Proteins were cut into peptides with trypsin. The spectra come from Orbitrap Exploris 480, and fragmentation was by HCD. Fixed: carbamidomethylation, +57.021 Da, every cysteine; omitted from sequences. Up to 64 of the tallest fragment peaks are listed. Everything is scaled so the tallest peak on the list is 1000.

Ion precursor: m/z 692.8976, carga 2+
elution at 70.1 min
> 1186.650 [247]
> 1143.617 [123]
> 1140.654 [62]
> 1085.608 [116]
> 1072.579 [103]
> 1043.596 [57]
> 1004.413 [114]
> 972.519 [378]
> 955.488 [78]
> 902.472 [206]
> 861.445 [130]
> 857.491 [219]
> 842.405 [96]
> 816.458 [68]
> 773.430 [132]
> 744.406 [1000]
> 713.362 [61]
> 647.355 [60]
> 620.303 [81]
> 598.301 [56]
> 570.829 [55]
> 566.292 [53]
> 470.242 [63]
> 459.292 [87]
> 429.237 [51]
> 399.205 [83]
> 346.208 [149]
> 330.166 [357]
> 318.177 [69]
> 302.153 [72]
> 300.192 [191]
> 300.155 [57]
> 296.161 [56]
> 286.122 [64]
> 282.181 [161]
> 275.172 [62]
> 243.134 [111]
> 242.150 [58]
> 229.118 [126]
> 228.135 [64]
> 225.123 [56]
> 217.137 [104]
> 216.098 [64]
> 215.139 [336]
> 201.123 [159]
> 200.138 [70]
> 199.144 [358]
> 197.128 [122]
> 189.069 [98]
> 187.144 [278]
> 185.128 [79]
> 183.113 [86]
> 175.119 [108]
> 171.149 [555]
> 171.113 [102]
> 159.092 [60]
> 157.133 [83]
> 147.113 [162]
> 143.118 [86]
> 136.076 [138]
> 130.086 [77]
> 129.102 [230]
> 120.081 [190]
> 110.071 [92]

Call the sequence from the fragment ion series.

Precursor neutral mass is 1383.781 Da (m/z 692.8976, charge state 2+).

Starting from water plus a proton (19.018), the y series reads from the C-terminus:
y1 147.113: +128.095 = K
y(n) 275.172: +128.059 = perhaps Q, or A + G (order unknown)
y(n) 346.208: +71.036 = A
y(n) 459.292: +113.084 = L/I
y(n) 647.355: +188.063 = perhaps G + M, or S + T (order unknown)
y(n) 744.406: +97.051 = P
y(n) 857.491: +113.085 = L/I
y(n) 972.519: +115.028 = D
y(n) 1085.608: +113.089 = L/I
y(n) 1186.650: +101.042 = T
Delta mass, final y ion to intact peptide (MH+): 198.14 = maybe V + V

b fragments, read from the N-terminus, starting with one proton (1.007):
b2 199.144: +198.137 = maybe V + V
b3 300.192: +101.048 = T

Sequence with mass gaps: [198.137]TLDLP[188.063]LA[128.059]K. L stands for leucine or isoleucine, which have the same mass.

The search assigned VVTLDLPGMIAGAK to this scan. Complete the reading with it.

198.137 = VV (calculated 198.137)
188.063 = GM (calculated 188.062)
128.059 = GA (calculated 128.059)
Calculated mass 1383.780 Da; observed 1383.781 Da.

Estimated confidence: firm
Marked peaks:
y1-H2O 129.102
y1-NH3 130.086
y1 147.113
int. IA-CO 157.133
a2 171.149
int. IA 185.128
int. TL-CO 187.144
int. TL-H2O 197.128
b2 199.144
y2-H2O 200.138
y2-NH3 201.123
int. TL 215.139
int. LD 229.118
int. IAG 242.150
y3 275.172
b3-H2O 282.181
int. PGM 286.122
b3 300.192
int. TLD 330.166
y4 346.208
int. LPGM 399.205
int. VTLD 429.237
y5 459.292
int. PGMIA 470.242
y7 647.355
y8 744.406
y9 857.491
y10-NH3 955.488
y10 972.519
y11 1085.608
y12 1186.650
Another precursor seems to contribute: MGLEIEFTFNGK, charge 2, m/z 693.34; its peaks: b2 189.069, b3 302.153, y3 318.177, y5 566.292, y6 713.362, y7 842.405